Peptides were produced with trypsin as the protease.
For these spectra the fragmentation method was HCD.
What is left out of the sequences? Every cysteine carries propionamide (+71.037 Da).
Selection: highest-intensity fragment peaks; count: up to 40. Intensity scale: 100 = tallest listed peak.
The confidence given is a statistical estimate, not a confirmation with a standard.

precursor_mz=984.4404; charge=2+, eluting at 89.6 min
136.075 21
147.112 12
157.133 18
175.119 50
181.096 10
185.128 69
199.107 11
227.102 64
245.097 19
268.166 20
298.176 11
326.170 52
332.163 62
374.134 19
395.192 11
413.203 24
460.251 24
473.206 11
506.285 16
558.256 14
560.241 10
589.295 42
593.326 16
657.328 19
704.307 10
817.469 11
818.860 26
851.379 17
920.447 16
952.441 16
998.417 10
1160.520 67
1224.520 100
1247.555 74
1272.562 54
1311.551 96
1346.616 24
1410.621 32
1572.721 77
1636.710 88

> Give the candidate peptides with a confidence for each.
LAM[Oxidation]PEVSPEM[Oxidation]FDEGLDR (very strong, 99%)

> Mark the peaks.
mz,ion
175.12,y1
460.25,y4
589.30,y5
851.38,y7
998.42,y8
1224.52,y10
1311.55,y11
1410.62,y12
1636.71,y14
818.86,y14²⁺
185.13,b2
332.16,b3
558.26,b5
657.33,b6
1160.52,y10-CH4SO
1247.56,y11-CH4SO
1346.62,y12-CH4SO
1572.72,y14-CH4SO
268.17,b3-CH4SO
593.33,b6-CH4SO
952.44,b9-H2O
157.13,a2
199.11,int. PE-CO
227.10,int. PE
245.10,int. M[Oxidation]P
326.17,int. PEV
374.13,int. M[Oxidation]PE
413.20,int. PEVS
473.21,int. M[Oxidation]PEV

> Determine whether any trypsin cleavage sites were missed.
It has none.